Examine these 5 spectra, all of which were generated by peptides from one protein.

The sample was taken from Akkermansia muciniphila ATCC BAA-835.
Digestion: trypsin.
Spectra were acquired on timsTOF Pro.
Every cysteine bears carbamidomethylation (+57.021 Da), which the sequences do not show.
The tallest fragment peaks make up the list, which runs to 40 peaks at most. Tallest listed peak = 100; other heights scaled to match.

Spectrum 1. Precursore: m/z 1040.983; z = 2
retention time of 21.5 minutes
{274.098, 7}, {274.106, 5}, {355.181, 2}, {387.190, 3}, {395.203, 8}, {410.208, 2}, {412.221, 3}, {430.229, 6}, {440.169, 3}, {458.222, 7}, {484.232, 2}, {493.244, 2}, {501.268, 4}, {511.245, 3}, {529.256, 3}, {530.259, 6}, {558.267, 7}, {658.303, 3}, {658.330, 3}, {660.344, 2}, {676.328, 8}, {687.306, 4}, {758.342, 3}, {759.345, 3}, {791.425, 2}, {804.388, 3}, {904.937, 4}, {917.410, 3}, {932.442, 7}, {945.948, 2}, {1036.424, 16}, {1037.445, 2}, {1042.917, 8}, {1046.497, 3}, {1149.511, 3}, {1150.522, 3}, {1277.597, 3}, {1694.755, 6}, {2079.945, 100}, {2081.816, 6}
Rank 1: GESLAAFQQIYDAEYGYR [secure, 99%]
Peak assignments: b3 (274.106), b4 (387.190), y3 (395.203), a5 (430.229), b5 (458.222), a6 (501.268), b6-H2O (511.245), b6 (529.256), y4 (558.267), b7-H2O (658.330), b7 (676.328), y5 (687.306), y6 (758.342), b8 (804.388), b9 (932.442), y8 (1036.424), y9 (1149.511), y9 M+1 (1150.522), y10 (1277.597), y14 (1694.755)

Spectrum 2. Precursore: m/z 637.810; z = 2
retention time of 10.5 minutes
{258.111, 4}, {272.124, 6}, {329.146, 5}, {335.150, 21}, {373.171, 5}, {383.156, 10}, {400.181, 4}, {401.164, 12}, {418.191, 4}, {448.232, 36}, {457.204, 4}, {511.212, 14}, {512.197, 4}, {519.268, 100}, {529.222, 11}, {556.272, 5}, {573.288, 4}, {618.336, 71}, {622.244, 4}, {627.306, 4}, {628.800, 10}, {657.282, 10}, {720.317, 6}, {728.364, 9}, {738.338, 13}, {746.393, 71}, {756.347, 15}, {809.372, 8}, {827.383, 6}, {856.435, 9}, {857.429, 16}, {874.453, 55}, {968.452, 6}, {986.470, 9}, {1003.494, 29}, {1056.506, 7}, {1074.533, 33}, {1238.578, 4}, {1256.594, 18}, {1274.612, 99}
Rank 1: EAAEQQVALCR [secure, 99%]
Peak assignments: b3 (272.124), internal AEQ (329.146), y2 (335.150), a4 (373.171), b4-H2O (383.156), internal AAEQ (400.181), b4 (401.164), y3 (448.232), internal AEQQ (457.204), b5-H2O (511.212), b5-NH3 (512.197), y4 (519.268), b5 (529.222), y10 2+ (573.288), y5 (618.336), p-H2O 2+ (628.800), b6 (657.282), b7-H2O (738.338), y6 (746.393), b7 (756.347), b8-H2O (809.372), b8 (827.383), y7-NH3 (857.429), y7 (874.453), y8-NH3 (986.470), y8 (1003.494), y9 (1074.533), p (1274.612)

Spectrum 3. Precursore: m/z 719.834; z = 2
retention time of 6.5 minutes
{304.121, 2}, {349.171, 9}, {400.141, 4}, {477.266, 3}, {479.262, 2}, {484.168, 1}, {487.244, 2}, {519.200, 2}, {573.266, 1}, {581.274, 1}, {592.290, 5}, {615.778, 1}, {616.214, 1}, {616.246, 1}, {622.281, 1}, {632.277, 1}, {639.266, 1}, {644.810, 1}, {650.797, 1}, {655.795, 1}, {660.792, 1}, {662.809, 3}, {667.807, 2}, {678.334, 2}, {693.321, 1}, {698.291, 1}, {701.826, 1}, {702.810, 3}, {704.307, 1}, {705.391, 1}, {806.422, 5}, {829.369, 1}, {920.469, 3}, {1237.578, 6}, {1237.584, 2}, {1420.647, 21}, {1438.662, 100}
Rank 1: NSSETNTLDKSDK [secure, 99%]
Peak assignments: y3 (349.171), b4-H2O (400.141), y4 (477.266), b5 (519.200), y5 (592.290), b6-NH3 (616.214), y12 2+ (662.809), y7 (806.422), b8-H2O (829.369), y8 (920.469), y11 (1237.584), p (1438.662)

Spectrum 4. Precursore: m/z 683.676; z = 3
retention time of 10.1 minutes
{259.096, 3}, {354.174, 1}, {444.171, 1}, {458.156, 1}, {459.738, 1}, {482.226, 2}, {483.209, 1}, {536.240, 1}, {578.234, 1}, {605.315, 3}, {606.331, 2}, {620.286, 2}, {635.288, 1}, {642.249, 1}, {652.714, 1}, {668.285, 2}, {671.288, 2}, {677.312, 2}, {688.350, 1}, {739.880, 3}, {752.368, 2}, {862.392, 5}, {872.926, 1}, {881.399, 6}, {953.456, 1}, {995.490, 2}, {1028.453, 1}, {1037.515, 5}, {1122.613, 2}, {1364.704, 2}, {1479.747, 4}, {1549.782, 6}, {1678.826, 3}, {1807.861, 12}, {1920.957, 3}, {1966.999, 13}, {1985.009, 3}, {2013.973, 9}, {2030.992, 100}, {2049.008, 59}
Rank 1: QLEEANKELIEM[Oxidation]NDTKK [secure, 99%]
Peak assignments: b4-H2O (482.226), b4-NH3 (483.209), y5 (605.315), b6-NH3 (668.285), y12 2+ (739.880), y6 (752.368), y7 (881.399), b9-H2O (1037.515), y11 (1364.704), y13 (1549.782), y14 (1678.826), y15 (1807.861), y16 (1920.957), p (2049.008)

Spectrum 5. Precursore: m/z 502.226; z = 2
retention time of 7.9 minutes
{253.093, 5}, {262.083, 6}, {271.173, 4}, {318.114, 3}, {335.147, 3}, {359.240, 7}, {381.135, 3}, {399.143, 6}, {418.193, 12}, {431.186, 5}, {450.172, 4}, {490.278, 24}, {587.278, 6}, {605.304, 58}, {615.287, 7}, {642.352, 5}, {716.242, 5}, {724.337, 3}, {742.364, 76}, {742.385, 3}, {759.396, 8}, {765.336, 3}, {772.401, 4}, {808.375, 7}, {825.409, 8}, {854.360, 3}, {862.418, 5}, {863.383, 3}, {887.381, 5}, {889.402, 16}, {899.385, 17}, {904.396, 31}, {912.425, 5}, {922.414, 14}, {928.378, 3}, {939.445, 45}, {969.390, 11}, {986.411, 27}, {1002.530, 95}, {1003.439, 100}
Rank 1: NM[Oxidation]HDMALR [secure, 99%]
Peak assignments: b2 (262.083), y2-NH3 (271.173), b3-CH4SO (335.147), y3 (359.240), b3-H2O (381.135), b3 (399.143), b4-CH4SO (450.172), y4 (490.278), y5 (605.304), b6 (716.242), y6 (742.364), b7-CH4SO (765.336), y7 (889.402), p (1003.439)

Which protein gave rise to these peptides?
Tetratricopeptide repeat protein (Amuc_1443, B2UKZ2).

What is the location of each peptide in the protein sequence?
NSSETNTLDKSDK (206-218), EAAEQQVALCR (322-332), NMHDMALR (390-397), QLEEANKELIEMNDTKK (398-414), GESLAAFQQIYDAEYGYR (431-448).

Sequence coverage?
The coverage comes to 67 of 460 residues, or 15%.